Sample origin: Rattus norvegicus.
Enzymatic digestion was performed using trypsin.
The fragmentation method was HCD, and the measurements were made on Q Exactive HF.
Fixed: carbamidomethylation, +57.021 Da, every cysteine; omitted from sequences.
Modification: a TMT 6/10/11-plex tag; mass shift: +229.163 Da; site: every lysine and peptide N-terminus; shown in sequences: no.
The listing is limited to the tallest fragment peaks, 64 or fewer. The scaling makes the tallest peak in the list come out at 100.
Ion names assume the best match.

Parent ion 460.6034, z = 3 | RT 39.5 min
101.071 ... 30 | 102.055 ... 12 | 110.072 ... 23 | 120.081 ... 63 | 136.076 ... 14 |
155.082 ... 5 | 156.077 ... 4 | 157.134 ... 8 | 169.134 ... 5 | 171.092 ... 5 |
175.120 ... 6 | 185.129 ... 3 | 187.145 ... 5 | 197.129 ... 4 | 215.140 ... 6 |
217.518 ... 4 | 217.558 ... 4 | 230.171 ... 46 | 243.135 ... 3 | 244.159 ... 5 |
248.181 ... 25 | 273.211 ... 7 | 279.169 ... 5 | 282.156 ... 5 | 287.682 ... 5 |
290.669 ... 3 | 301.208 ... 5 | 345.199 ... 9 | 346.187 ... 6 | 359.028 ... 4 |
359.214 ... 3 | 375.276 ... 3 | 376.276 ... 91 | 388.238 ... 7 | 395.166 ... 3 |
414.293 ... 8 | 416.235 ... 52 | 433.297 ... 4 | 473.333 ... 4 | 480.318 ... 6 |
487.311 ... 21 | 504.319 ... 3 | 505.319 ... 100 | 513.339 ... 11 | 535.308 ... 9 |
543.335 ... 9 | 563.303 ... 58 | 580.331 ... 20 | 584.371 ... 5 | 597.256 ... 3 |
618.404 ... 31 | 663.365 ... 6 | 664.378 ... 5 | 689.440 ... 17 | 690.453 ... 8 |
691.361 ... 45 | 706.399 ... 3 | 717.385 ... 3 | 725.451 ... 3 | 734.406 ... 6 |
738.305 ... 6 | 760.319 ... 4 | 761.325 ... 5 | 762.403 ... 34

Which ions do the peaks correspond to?
y1 +K = 376.276 | y2 +E = 505.319 | y3 +L = 618.404 | y4 +A = 689.440 | b1 +D = 345.199 | b2 +A = 416.235 | b3 +F = 563.303 | b4 +Q = 691.361 | b5 +A = 762.403 | y2-H2O = 487.311 | y2-H2O++ = 244.159 | a2 = 388.238 | a3 = 535.308 | a4 = 663.365 | a5 = 734.406 | int. AL-CO = 157.134 | int. AL = 185.129 | int. LE-CO = 215.140 | int. LE = 243.135 | Imm-Q = 101.071 | Imm-E = 102.055 | Imm-F = 120.081 | whole tag = 230.171

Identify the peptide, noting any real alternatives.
{"DAFQALEK": "99%"}